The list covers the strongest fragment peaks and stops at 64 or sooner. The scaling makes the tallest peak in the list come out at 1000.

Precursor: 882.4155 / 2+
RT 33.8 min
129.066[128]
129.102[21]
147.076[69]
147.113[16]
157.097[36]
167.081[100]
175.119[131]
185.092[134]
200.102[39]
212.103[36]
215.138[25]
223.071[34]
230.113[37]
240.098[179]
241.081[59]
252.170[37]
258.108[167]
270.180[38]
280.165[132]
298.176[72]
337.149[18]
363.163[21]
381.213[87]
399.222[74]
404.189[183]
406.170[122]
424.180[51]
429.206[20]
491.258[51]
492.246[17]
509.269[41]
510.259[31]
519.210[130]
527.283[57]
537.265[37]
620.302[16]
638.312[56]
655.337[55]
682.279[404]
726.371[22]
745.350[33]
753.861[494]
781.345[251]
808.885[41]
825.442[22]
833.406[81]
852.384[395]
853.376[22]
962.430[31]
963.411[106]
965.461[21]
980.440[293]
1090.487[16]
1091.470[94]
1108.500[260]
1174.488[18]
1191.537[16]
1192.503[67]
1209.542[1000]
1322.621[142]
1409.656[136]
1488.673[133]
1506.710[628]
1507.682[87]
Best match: EQPSITQQAVYDNDR
Conf.: high, 99%
Explained intensity: 84%
Bonds covered: 12 of 14
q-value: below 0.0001
Source protein: TECPR1-like DysF domain-containing protein (SMACR_06568, A0A8S8ZW53)
Residues: 302-316
Taxon: Sordaria macrospora
Order taken from the database: E1-Q2, N13-D14
Annotation: y10 = 1209.542 | y13 = 1506.710 | y13(2+) = 753.861 | y5 = 682.279 | y7 = 852.384 | y8 = 980.440 | y9 = 1108.500 | y6 = 781.345 | y3 = 404.189 | b2-H2O = 240.098 | b2 = 258.108 | y11 = 1322.621 | y12 = 1409.656 | int. PS = 185.092 | int. PSI-H2O = 280.165 | y1 = 175.119 | y4 = 519.210 | y8-NH3 = 963.411 | int. PS-H2O = 167.081 | y9-NH3 = 1091.470 | int. PSIT = 399.222 | int. PSI = 298.176 | y10-NH3 = 1192.503 | b2-NH3 = 241.081 | int. PSITQ = 527.283 | b6-H2O = 638.312 | int. PSITQQ = 655.337 | b4-H2O = 424.180 | y14-H2O(2+) = 808.885 | int. QA = 200.102 | b5-H2O = 537.265 | a2 = 230.113 | int. PS-CO = 157.097 | y13-NH3(2+) = 745.350 | y8-H2O = 962.430 | int. IT = 215.138 | b9-H2O = 965.461 | int. TQQA = 429.206 | b3-H2O = 337.149 | y10-H2O = 1191.537 | y9-H2O = 1090.487

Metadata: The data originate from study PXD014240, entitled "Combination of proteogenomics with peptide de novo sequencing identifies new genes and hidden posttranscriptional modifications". Species: Sordaria macrospora. Experimental condition: strain: R19027 (wild type); genotype: wild type; genome: PRJNA391581; material: mycelium; time: 7 days; medium: BMM liquid medium; method: trypsin digestion, pH 8. Enzyme used for proteolysis: trypsin.